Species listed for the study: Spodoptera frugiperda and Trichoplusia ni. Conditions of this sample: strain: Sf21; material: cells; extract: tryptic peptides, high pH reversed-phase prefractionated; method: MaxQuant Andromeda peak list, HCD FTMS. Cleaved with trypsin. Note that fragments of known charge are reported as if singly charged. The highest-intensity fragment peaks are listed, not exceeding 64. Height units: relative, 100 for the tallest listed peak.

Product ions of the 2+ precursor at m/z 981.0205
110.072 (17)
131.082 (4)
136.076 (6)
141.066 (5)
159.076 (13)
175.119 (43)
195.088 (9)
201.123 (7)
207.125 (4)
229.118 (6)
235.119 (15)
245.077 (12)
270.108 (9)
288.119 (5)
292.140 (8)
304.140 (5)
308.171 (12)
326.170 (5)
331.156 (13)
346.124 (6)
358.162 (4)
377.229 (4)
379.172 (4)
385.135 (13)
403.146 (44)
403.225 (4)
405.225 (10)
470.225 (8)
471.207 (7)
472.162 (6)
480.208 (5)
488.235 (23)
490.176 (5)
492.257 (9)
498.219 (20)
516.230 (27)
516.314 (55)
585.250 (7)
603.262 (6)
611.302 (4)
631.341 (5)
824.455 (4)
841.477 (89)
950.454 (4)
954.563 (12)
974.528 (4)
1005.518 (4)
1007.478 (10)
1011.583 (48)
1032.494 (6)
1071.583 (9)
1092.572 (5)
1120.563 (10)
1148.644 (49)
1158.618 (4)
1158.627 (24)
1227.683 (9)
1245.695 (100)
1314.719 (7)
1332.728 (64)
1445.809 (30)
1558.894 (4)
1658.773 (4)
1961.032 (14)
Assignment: GTEDIISPHGIPLDLLDR [0.99]
Calculated monoisotopic mass: 1960.0266 Da
Matched intensity: 86%
Precursor neutral mass: 1960.026 Da
Assignments:
110.072 (17) H immonium
131.082 (4) a_2+
136.076 (6) unknown
141.066 (5) b_2-H2O+
159.076 (13) b_2+
175.119 (43) y_1+
195.088 (9) internal HG
201.123 (7) internal IS
207.125 (4) internal PH-CO
229.118 (6) internal DI
235.119 (15) internal PH
245.077 (12) internal ED
270.108 (9) b_3-H2O+
288.119 (5) b_3+
292.140 (8) internal PHG
304.140 (5) unknown
308.171 (12) internal HGI
326.170 (5) internal PLD
331.156 (13) unknown
346.124 (6) internal TED
358.162 (4) internal EDI
377.229 (4) unknown
379.172 (4) internal SPHG
385.135 (13) b_4-H2O+
403.146 (44) b_4+
403.225 (4) unknown
405.225 (10) internal PHGI
470.225 (8) unknown
471.207 (7) unknown
472.162 (6) unknown
480.208 (5) unknown
488.235 (23) a_5+
490.176 (5) unknown
492.257 (9) unknown
498.219 (20) b_5-H2O+
516.230 (27) b_5+
516.314 (55) y_4+
585.250 (7) unknown
603.262 (6) unknown
611.302 (4) b_6-H2O+
631.341 (5) y_5+
824.455 (4) y_7-NH3+
841.477 (89) y_7+
950.454 (4) b_9+
954.563 (12) y_8+
974.528 (4) unknown
1005.518 (4) unknown
1007.478 (10) b_10+
1011.583 (48) y_9+
1032.494 (6) unknown
1071.583 (9) unknown
1092.572 (5) a_11+
1120.563 (10) b_11+
1148.644 (49) y_10+
1158.618 (4) unknown
1158.627 (24) unknown
1227.683 (9) y_11-H2O+
1245.695 (100) y_11+
1314.719 (7) y_12-H2O+
1332.728 (64) y_12+
1445.809 (30) y_13+
1558.894 (4) y_14+
1658.773 (4) unknown
1961.032 (14) p+